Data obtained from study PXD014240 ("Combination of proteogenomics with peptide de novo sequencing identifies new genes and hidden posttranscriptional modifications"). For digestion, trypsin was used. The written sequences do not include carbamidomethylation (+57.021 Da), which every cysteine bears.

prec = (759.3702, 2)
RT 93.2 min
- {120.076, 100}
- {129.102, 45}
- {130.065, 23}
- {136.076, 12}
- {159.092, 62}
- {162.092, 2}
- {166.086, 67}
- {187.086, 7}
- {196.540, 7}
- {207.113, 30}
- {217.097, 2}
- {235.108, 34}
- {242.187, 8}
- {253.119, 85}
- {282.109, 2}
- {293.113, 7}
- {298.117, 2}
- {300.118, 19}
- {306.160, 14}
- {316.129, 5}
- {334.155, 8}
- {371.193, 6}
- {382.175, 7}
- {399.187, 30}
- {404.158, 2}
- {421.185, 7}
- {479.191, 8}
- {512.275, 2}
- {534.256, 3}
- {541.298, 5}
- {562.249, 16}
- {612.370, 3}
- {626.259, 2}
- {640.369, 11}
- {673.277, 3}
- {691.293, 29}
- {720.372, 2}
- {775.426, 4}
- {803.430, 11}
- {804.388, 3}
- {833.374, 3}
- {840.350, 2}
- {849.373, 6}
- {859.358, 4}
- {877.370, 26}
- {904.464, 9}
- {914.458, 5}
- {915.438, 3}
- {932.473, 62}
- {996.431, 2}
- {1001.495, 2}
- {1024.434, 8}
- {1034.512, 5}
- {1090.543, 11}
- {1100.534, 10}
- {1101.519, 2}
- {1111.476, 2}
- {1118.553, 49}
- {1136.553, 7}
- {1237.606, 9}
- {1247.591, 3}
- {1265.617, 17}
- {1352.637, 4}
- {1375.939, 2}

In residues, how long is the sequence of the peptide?
Peptide length = 12 residues.

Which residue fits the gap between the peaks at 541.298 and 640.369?
The gap equals 99.071 and corresponds to valine (V), which has a residue mass of 99.068.

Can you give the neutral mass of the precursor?
The calculation (m/z − 1.00728) × 2 returns 1516.726 Da.

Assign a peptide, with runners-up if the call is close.
KLPSDVYEWFSF
Confidence: 99%
Other contenders: none in contention

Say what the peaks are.
m/z 166.086: y(1)
m/z 253.119: y(2)
m/z 242.187: b(2)
m/z 541.298: b(5)
m/z 640.369: b(6)
m/z 803.430: b(7)
m/z 932.473: b(8)
m/z 1118.553: b(9)
m/z 1265.617: b(10)
m/z 235.108: y(2)-H2O
m/z 382.175: y(3)-H2O
m/z 914.458: b(8)-H2O
m/z 915.438: b(8)-NH3
m/z 1100.534: b(9)-H2O
m/z 1101.519: b(9)-NH3
m/z 612.370: a(6)
m/z 282.109: internal-PSD-H2O
m/z 293.113: internal-YE
m/z 298.117: internal-EW-H2O
m/z 300.118: internal-PSD
m/z 306.160: internal-WF-CO
m/z 316.129: internal-EW
m/z 334.155: internal-WF
m/z 399.187: internal-PSDV
m/z 421.185: internal-WFS
m/z 479.191: internal-YEW
m/z 562.249: internal-PSDVY
m/z 626.259: internal-YEWF
m/z 691.293: internal-PSDVYE
m/z 136.076: Imm-Y
m/z 159.092: Imm-W